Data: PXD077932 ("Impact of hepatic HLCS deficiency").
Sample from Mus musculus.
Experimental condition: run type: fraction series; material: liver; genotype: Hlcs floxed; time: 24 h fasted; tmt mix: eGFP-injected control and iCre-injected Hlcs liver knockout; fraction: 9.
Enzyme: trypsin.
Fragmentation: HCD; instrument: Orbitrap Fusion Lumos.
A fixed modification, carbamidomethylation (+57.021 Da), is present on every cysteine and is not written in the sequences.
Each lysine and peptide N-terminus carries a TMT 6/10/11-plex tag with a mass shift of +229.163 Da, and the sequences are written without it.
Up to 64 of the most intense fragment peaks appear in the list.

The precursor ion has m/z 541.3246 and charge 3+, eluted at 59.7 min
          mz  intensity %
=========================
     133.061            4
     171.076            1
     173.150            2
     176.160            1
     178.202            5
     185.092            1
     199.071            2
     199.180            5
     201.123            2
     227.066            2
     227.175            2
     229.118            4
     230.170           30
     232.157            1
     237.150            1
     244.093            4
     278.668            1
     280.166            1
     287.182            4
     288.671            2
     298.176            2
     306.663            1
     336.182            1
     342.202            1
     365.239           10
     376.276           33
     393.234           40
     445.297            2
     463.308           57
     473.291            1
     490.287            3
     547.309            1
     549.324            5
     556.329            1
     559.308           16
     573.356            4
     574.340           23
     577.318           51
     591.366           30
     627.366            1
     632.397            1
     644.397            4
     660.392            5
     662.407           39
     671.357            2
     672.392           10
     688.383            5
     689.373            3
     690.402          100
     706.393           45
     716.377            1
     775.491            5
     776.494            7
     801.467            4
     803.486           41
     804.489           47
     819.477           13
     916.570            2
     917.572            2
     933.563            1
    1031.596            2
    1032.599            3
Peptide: YPSIIIDQSK
How sure: confident
Modified residues: only the fixed ones
Formula: C69[13C]8H126N14[15N]2O21
Theoretical neutral mass: 1620.9493 Da
Protein's organism: Mus musculus
Order not fixed by the main ion series: none
Peak assignments: y(1) +K at 376.276; y(2) +S at 463.308; y(2)^2+ at 232.157; y(3) +Q at 591.366; y(4) +D at 706.393; y(5) +I at 819.477; b(1) +Y at 393.234; b(2) +P at 490.287; b(3) +S at 577.318; b(4) +I at 690.402; b(5) +I at 803.486; b(6) +I at 916.570; b(7) +D at 1031.596; y(2)-H2O at 445.297; y(3)-H2O at 573.356; y(3)-NH3 at 574.340; y(3)-H2O^2+ at 287.182; y(4)-H2O at 688.383; y(4)-NH3 at 689.373; y(5)-H2O at 801.467; b(3)-H2O at 559.308; b(4)-H2O at 672.392; a(1) at 365.239; a(3) at 549.324; a(4) at 662.407; a(5) at 775.491; internal-PS at 185.092; internal-II-CO at 199.180; internal-SI at 201.123; internal-II at 227.175; internal-ID at 229.118; internal-DQ at 244.093; internal-PSI-H2O at 280.166; internal-PSI at 298.176; internal-IID at 342.202; tag ion at 230.170